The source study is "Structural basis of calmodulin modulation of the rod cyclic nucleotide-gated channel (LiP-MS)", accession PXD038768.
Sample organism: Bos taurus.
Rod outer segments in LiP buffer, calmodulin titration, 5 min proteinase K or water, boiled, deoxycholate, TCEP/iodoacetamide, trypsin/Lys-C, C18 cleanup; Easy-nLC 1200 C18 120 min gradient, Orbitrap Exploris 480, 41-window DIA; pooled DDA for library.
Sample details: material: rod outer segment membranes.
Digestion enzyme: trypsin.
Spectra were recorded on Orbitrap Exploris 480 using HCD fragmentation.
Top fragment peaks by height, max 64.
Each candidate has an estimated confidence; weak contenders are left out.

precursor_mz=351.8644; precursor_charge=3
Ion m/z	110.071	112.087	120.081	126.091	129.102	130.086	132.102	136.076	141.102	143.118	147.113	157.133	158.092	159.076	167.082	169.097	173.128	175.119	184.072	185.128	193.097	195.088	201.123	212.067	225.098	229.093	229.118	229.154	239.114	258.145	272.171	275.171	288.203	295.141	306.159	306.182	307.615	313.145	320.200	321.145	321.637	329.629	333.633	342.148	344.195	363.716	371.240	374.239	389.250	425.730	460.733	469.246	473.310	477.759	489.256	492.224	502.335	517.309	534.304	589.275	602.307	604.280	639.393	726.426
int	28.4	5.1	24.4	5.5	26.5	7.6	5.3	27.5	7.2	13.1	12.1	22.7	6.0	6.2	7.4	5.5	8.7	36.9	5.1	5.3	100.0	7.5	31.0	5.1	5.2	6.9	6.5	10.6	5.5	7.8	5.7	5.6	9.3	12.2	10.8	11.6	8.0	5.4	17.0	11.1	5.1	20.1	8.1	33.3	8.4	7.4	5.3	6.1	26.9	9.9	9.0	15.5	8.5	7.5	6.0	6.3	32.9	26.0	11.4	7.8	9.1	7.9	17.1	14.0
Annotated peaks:
* 175.119 = y1 +R
* 288.203 = y2 +L
* 389.250 = y3 +T
* 502.335 = y4 +I
* 639.393 = y5 +H
* 320.200 = y5^2
* 726.426 = y6 +S
* 363.716 = y6^2
* 477.759 = y8^2 +NN
* 158.092 = y1-NH3
* 371.240 = y3-H2O
* 469.246 = y8-NH3^2
* 110.071 = immonium H
* 112.087 = immonium R-NH3
Potential peptides:
1) VNNSHITLR, probability 99%
Elemental formula: C44H76N16O14; Monoisotopic mass: 1052.5727 Da; Precursor error: -1.3 ppm; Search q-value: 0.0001; Precursor neutral mass: 1052.571 Da; Residues the ladder does not order: none